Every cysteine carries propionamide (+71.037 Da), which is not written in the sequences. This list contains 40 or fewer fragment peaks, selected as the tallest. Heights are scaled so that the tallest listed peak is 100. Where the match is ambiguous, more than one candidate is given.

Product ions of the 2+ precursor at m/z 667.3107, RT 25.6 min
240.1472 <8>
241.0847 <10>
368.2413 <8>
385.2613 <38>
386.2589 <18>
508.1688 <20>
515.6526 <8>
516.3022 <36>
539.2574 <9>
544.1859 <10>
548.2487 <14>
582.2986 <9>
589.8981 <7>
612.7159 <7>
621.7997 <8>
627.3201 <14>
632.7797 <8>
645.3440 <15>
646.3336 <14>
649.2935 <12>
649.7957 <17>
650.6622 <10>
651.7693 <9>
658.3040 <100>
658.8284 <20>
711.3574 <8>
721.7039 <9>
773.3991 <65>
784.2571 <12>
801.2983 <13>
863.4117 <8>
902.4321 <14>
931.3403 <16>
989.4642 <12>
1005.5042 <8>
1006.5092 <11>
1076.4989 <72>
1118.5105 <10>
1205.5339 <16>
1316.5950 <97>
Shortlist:
  QESSEQEMPIR (prob. 99%)
Modified residues: none; Elemental formula: C53H88N16O22S; Calculated monoisotopic mass: 1332.5980 Da; Precursor mass error: +6.6 ppm; Backbone bonds with an ion: 8 of 10; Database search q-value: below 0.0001; From protein: Spectrin beta chain, non-erythrocytic 4 (SPTBN4, Q9H254); Organism: Homo sapiens; Neutral mass: 1332.607 Da
Identified fragments:
ion	m/z
b2-17	241.0847
y3	385.2613
y4	516.3022
b5-17	544.1859
y5-18	627.3201
y5	645.3440
prec-18^2+	658.3040
y6	773.3991
b7-17	801.2983
y7	902.4321
b8-18	931.3403
y8	989.4642
y9	1076.4989
y10	1205.5339

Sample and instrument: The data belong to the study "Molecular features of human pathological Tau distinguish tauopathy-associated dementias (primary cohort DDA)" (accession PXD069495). Taxonomy: Homo sapiens. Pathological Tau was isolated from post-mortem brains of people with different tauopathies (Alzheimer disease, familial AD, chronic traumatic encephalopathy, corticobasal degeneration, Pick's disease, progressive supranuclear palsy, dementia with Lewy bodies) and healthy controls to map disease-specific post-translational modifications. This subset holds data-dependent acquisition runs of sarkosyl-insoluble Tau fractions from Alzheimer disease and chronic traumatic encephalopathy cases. Experimental condition: material: cerebral cortex; clinical group: chronic traumatic encephalopathy; extract: sarkosyl-insoluble fraction. The digesting enzyme was trypsin. Acquisition was done on timsTOF Pro.